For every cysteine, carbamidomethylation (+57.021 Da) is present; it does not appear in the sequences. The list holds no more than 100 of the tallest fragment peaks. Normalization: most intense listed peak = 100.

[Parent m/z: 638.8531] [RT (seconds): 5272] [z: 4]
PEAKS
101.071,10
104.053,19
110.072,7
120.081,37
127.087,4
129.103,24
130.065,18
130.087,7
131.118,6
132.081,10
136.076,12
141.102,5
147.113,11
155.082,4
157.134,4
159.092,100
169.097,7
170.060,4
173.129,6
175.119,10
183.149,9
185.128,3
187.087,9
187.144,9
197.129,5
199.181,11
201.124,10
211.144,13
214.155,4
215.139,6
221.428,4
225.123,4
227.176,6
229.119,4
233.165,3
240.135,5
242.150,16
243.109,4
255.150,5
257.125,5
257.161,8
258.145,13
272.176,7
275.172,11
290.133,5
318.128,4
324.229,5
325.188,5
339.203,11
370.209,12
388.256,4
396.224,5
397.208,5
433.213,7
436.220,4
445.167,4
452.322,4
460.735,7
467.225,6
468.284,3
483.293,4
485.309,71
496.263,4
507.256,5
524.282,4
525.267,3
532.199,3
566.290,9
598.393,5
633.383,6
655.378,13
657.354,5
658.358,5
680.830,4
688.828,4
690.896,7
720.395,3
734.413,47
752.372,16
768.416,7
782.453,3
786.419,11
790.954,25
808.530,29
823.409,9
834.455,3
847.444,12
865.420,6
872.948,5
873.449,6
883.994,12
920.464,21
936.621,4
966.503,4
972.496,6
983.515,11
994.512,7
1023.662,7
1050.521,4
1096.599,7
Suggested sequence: LQQLTAMWLSDNQSKPLIPLQK, 0.99
PTMs: none | Elemental formula: C115H190N30O33S | Calculated mass: 2551.3832 Da | Mass error: +0.0 ppm | Explained intensity: 62% | Bonds covered: 17 of 21 | Observed mass: 2551.383 Da
Assigned peaks: 159.092 (imm. W), 485.309 (y4), 734.413 (y13^2), 808.530 (y7), 790.954 (y14^2), 129.103 (y1-18), 104.053 (imm. M), 242.150 (b2), 258.145 (y2-17), 211.144 (int. PL), 655.378 (b6), 883.994 (y15^2), 370.209 (b3), 147.113 (y1), 199.181 (int. LI-28), 786.419 (b7), 339.203 (int. PLQ), 275.172 (y2), 201.124 (int. LS), 101.071 (imm. Q), 183.149 (int. PL-28), 187.144 (int. LT-28), 257.161 (y2-18), 130.087 (y1-17), 690.896 (y12^2), 1023.662 (y9), 227.176 (int. LI), 633.383 (y11^2), 173.129 (int. LS-28), 215.139 (int. LT), 972.496 (b8), 290.133 (int. MW-28), 197.129 (int. LT-18), 257.125 (int. QQ), 598.393 (y5), 324.229 (int. PLI), 225.123 (b2-17), 318.128 (int. MW), 243.109 (int. NQ), 452.322 (int. KPLI), 936.621 (y8), 483.293 (b4), 388.256 (y3), 214.155 (a2), 445.167 (int. SDNQ), 468.284 (y4-17)

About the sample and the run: Sample species: Homo sapiens. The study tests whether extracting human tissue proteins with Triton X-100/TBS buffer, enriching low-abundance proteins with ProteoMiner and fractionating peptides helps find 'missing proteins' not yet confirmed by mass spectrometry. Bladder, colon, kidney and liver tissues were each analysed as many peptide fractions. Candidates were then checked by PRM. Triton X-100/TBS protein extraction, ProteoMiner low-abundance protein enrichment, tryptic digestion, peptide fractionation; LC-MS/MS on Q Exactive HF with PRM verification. Experimental condition: material: bladder tissue; method: LC-MS/MS, Q Exactive HF. Digestion: trypsin. Ions fragmented via HCD.